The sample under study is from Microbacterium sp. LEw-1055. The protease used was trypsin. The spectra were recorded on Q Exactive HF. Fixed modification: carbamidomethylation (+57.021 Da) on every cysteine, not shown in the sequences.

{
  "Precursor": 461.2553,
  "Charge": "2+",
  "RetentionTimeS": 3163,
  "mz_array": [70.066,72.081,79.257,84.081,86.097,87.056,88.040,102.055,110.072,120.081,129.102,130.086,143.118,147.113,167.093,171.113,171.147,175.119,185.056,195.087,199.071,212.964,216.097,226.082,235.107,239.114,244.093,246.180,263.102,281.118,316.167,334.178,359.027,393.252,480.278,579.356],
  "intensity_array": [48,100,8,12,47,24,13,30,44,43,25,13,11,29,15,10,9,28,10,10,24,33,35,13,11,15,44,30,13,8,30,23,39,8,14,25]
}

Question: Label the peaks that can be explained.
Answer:
72.081 → Imm-V
84.081 → Imm-K-NH3
87.056 → a1
102.055 → Imm-E
120.081 → Imm-F
129.102 → y1-H2O
130.086 → y1-NH3
147.113 → y1
216.097 → a2
226.082 → b2-H2O
235.107 → internal-SF
244.093 → b2
246.180 → y2
316.167 → internal-VSF-H2O
334.178 → internal-VSF
393.252 → y3
480.278 → y4
579.356 → y5

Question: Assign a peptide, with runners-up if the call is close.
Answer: NEVVSFVK
P(correct): 99%

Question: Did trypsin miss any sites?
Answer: Zero missed sites.

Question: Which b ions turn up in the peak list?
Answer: b2.

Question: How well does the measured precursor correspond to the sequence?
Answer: By calculation the m/z is 461.2556, which means an error of -0.7 ppm.